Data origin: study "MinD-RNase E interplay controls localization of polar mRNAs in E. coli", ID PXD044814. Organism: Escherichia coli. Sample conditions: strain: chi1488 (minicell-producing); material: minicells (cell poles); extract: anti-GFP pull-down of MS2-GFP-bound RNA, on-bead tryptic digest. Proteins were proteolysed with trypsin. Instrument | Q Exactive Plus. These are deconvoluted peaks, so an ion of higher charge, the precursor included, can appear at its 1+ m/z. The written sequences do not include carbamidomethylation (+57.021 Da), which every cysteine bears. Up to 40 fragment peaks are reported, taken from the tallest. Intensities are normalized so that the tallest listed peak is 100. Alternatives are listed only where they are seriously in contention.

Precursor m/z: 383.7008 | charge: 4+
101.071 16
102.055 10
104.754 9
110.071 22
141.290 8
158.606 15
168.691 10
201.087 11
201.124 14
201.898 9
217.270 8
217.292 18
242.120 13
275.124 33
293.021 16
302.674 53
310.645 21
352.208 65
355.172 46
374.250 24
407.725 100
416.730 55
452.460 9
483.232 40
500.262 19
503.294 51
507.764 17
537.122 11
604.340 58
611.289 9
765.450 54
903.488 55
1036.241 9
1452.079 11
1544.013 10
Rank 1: ESRQQAEVTEKAR, high, 99%
Chemical formula: C61H106N22O24; Theoretical neutral mass: 1530.7750 Da; Precursor mass error: -0.6 ppm; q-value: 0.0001; Organism: Escherichia coli; Neutral mass: 1530.774 Da
Annotated peaks:
101.071,immonium Q
102.055,a1
201.087,int AE
201.124,int VT
242.120,b4-18^2
302.674,y5^2
352.208,y6^2
355.172,b3-18
374.250,y3
407.725,y7-18^2
416.730,y7^2
483.232,b4-18
503.294,y4
507.764,y9-17^2
604.340,y5
611.289,b5-18
903.488,y8